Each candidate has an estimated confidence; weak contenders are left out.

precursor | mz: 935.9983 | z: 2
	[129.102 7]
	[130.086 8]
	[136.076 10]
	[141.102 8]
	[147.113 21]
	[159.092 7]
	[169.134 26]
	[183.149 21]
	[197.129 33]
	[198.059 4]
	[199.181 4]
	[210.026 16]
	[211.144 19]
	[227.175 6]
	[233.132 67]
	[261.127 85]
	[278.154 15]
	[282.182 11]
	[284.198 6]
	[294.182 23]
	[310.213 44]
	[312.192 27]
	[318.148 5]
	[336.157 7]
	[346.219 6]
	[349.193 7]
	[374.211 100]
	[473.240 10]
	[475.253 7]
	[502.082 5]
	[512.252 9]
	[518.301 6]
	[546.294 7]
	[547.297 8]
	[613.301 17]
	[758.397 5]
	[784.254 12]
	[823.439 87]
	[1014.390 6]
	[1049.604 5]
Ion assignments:
m/z 147.113: y1
m/z 278.154: y2
m/z 349.193: y3
m/z 512.252: y4
m/z 613.301: y5
m/z 823.439: y7
m/z 1049.604: y9
m/z 261.127: b2
m/z 374.211: b3
m/z 129.102: y1-18
m/z 130.086: y1-17
m/z 197.129: b2-64
m/z 310.213: b3-64
m/z 758.397: b7-64
m/z 233.132: a2
m/z 346.219: a3
m/z 183.149: internal-LP-28
m/z 199.181: internal-LL-28
m/z 211.144: internal-LP
m/z 227.175: internal-LL
m/z 284.198: internal-GLL
m/z 294.182: internal-PLT-18
m/z 312.192: internal-PLT
m/z 318.148: internal-M(ox)GL
m/z 336.157: internal-TYA
m/z 475.253: internal-PLTY
m/z 546.294: internal-PLTYA
m/z 136.076: imm Y
Leading candidate: M(ox)LLMM(ox)GLLLPLTYAMK
Match confidence: 80%
Competing matches: M(ox)LLM(ox)MGLLLPLTYAMK [20%]
Same sequence; the site is what is uncertain.
Precursor neutral mass: 1869.982 Da

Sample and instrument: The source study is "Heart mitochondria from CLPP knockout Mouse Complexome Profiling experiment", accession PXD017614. The biological material was derived from Mus musculus. Sample details: material: heart mitochondria; extract: digitonin, BN-PAGE gel slices. Proteolysis was carried out with trypsin. Instrument | Q Exactive. The software merged each recognised isotope cluster into one peak at charge 1.